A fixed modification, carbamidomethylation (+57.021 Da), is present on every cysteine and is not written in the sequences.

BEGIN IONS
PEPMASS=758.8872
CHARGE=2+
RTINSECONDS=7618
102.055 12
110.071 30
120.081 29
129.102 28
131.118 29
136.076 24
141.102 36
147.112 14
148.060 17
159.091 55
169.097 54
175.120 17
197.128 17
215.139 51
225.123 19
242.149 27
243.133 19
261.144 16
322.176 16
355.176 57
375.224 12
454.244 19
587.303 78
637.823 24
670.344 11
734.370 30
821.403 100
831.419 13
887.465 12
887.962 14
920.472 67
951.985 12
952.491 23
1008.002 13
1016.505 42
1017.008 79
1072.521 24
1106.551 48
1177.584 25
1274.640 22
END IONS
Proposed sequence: ELPAWVSFPDVEK
ID confidence: high, 99%
Modifications: none | Elemental formula: C72H105N15O21 | Calculated monoisotopic mass: 1515.7609 Da | Matched intensity: 66% | Protein match: Extended synaptotagmin-1 (Esyt1, Q3U7R1) | Position in protein: 116-128 | Organism: Mus musculus | Measured neutral mass: 1515.760 Da
Peak annotations:
| m/z | ion |
|---|---|
| 102.055 | a_1 |
| 120.081 | imm F |
| 129.102 | y_1-H2O |
| 141.102 | int(PA-CO) |
| 147.112 | y_1 |
| 159.091 | imm W |
| 169.097 | int(PA) |
| 215.139 | a_2 |
| 225.123 | b_2-H2O |
| 243.133 | b_2 |
| 322.176 | b_3-H2O |
| 355.176 | int(PAW) |
| 375.224 | y_3 |
| 454.244 | int(PAWV) |
| 587.303 | y_5 |
| 637.823 | y_11 2+ |
| 734.370 | y_6 |
| 821.403 | y_7 |
| 920.472 | y_8 |
| 1106.551 | y_9 |
| 1177.584 | y_10 |
| 1274.640 | y_11 |

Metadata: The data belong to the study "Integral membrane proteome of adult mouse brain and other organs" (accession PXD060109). This one is from Mus musculus. Conditions of this sample: genotype: wild type; material: bladder; extract: integral membrane fraction (carbonate-extracted); time: adult. enzyme=trypsin.